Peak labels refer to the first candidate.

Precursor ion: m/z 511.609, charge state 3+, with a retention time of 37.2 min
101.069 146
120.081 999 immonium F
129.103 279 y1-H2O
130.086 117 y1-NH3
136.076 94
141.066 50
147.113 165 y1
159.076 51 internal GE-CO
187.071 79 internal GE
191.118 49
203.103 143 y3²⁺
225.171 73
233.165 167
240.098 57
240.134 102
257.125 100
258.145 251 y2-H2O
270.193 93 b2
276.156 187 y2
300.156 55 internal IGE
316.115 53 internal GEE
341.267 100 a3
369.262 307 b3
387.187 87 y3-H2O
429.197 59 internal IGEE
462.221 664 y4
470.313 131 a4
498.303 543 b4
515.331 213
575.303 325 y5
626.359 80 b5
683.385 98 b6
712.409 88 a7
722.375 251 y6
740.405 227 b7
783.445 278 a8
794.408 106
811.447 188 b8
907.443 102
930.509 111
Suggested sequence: RLVEQGGAFIGEEK (confidence 99%)
Calculated monoisotopic mass: 1531.7995 Da
Bonds covered: 12 of 13
Residues the ladder does not order: R1-L2

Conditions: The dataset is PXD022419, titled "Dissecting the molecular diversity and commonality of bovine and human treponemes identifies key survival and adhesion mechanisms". Sample details: organism: Treponema pedis; material: cell pellet. The protease here was trypsin. The experiment used Q Exactive as its mass spectrometer.